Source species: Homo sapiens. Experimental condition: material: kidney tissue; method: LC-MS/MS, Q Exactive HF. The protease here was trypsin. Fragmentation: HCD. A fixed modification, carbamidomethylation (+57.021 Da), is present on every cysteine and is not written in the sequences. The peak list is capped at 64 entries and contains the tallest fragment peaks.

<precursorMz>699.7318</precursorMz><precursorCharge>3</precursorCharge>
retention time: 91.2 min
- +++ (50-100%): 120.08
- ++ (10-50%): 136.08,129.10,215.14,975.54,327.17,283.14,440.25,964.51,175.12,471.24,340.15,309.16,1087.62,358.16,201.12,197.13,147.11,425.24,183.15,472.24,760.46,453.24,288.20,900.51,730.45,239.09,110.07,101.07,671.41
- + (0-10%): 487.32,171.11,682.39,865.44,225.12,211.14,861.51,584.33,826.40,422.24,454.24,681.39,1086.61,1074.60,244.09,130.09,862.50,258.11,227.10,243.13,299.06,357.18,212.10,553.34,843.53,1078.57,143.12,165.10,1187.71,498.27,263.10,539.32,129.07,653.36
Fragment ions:
Imm-Q: 101.07
y1-H2O: 129.10
y1-NH3: 130.09
y1: 147.11
a2: 215.14
b2-H2O: 225.12
b2: 243.13
int. PTQ-H2O: 309.16
int. PTQ: 327.17
b3-H2O: 340.15
b3: 358.16
int. LPTQ: 440.25
b4-H2O: 453.24
b4: 471.24
y4: 487.32
int. PTQLV: 539.32
b5: 584.33
int. PTQLVN: 653.36
b6: 681.39
y7: 760.46
y8: 861.51
y9: 975.54
y10: 1074.60
y11: 1187.71
Assignment: EIDILPTQLVNTSSVQLVK
Estimated confidence: near certain
Modified residues: none | Chemical formula: C93H161N23O31 | Calculated monoisotopic mass: 2096.1729 Da | Mass error: +0.3 ppm | Share of listed intensity explained: 42% | Bonds covered: 12 of 18